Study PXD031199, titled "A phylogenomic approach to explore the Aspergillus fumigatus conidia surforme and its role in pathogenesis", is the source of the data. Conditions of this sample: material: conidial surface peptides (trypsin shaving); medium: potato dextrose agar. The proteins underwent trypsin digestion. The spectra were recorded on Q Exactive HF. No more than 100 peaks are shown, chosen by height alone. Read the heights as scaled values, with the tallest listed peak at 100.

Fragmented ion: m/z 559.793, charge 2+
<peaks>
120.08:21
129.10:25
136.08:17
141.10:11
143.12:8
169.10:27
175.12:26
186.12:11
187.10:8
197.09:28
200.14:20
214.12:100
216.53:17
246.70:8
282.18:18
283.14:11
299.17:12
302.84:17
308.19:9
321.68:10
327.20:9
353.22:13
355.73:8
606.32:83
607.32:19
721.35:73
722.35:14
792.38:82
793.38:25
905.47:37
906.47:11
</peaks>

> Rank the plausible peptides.
VNLADGSSVTR
ID confidence: almost certain, 99%

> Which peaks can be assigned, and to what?
y1 175.12 | a2 186.12 | b2-NH3 197.09 | b2 214.12 | NLA internal 299.17 | b3 327.20 | y6 606.32 | y6 isotope 607.32 | y7 721.35 | y7 isotope 722.35 | y8 792.38 | y8 isotope 793.38 | y9 905.47 | y9 isotope 906.47

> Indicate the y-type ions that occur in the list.
y1, y6, y7, y8 and y9.

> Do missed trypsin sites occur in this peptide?
There are none.

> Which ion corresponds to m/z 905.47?
The m/z 905.47 peak is y9, meaning the last 9 residues (LADGSSVTR), charge 1+.

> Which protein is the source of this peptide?
Thioredoxin reductase, putative (AFUA_5G03540, Q4WEM5, Aspergillus fumigatus), residues 260 to 270 (not unique: other genes encoding it, 1).